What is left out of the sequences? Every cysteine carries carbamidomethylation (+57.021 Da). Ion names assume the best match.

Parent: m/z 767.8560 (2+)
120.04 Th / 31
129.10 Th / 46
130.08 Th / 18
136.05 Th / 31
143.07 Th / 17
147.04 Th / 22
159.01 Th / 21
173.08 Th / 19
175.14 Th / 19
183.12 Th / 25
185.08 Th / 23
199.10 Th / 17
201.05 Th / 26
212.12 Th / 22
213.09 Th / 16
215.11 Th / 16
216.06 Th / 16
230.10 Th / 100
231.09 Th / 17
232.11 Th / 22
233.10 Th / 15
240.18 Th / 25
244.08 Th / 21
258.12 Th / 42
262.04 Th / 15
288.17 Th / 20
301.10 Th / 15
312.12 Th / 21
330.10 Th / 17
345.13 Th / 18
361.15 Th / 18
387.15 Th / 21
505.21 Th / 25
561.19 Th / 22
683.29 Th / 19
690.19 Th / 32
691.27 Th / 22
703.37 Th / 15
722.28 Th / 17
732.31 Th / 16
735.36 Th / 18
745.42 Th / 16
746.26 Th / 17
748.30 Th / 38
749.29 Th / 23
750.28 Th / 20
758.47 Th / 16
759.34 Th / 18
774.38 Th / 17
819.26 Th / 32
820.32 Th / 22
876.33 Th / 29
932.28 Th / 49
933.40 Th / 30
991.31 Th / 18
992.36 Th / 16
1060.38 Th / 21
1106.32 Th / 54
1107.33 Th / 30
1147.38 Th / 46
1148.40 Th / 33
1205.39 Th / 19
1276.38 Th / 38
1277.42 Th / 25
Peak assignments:
| m/z | ion |
|---|---|
| 175.14 | y1 +R |
| 232.11 | y2 +G |
| 345.13 | y3 +L |
| 505.21 | y4 +C |
| 691.27 | y5 +W |
| 748.30 | y6 +G |
| 876.33 | y7 +Q |
| 991.31 | y8 +D |
| 1106.32 | y9 +D |
| 1205.39 | y10 +V |
| 201.05 | b2 +LS |
| 330.10 | b3 +E |
| 215.11 | y2-NH3 |
| 183.12 | b2-H2O |
| 312.12 | b3-H2O |
| 173.08 | a2 |
| 159.01 | immonium W |
| 749.29 | y6 M+1 |
| 1107.33 | y9 M+1 |
Best hit: LSEVDDQGWCLGR 99%
Modified residues: only the fixed ones; Share of listed intensity explained: 29%; Cleavages seen: 11 of 12; Taxon: Exaiptasia diaphana; Neutral mass: 1533.697 Da

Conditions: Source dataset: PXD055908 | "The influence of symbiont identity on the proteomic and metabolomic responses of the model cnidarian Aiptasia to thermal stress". This one is from Exaiptasia diaphana. Experimental condition: material: host tissue fraction (symbionts removed). Proteolysis: trypsin. Mass spectrometer Orbitrap Fusion Lumos, fragmentation HCD. Low-resolution MS/MS; allow 0.5 m/z on fragment masses.